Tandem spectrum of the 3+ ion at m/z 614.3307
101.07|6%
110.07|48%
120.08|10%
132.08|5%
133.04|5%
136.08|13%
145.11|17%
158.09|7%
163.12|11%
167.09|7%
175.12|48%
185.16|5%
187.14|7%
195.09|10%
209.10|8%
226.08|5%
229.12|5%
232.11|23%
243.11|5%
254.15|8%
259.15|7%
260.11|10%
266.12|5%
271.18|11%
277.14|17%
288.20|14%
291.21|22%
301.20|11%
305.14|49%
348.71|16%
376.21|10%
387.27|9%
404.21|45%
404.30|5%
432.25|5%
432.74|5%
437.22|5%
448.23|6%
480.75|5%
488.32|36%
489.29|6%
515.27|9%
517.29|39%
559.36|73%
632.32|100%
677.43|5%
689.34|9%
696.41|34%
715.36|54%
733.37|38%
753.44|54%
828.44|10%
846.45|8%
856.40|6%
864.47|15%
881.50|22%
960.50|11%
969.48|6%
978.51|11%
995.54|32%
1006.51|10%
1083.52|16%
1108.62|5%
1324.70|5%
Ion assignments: b4 632.32; y5 559.36; y7 753.44; b5-H2O 715.36; b1 305.14; y1 175.12; immonium H 110.07; b2 404.21; b3 517.29; b5 733.37; y4 488.32; y6 696.41; y9 995.54; y8 881.50; a1 277.14; cleaved tag 145.11; y6 2+ 348.71; y8-NH3 864.47; y2 288.20; y2-NH3 271.18; y9-NH3 978.51; b7 960.50; internal-GH 195.09; b6-H2O 828.44; a2 376.21; y3 387.27; b6 846.45; internal-HA 209.10; y1-NH3 158.09; internal-GH-CO 167.09; immonium Q 101.07; internal-LD 229.12; internal-NQ 243.11; immonium C(cam) 133.04; internal-GHA 266.12; y8-NH3 2+ 432.74; y10 1108.62; y12 1324.70; y8-H2O 2+ 432.25
ID: (itraq4)-C(cam)VLDTINQGHATVIR [0.99]
Modifications: an iTRAQ 4-plex tag on the N-terminus and carbamidomethylation on C1
Molecular formula: C75[13C]3H133N24[15N]O24S
Calculated mass: 1839.9747 Da
Intensity explained: 80%
Cleavages seen: 14 of 14
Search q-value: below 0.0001
Organism: Mus musculus
Observed mass: 1839.970 Da

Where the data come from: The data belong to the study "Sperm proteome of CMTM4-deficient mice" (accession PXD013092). The sample is from Mus musculus. Conditions of this sample: material: sperm; itraq mix: Cmtm4 knockout and wild type. The digest was prepared with trypsin. Note that the instrument was Q Exactive.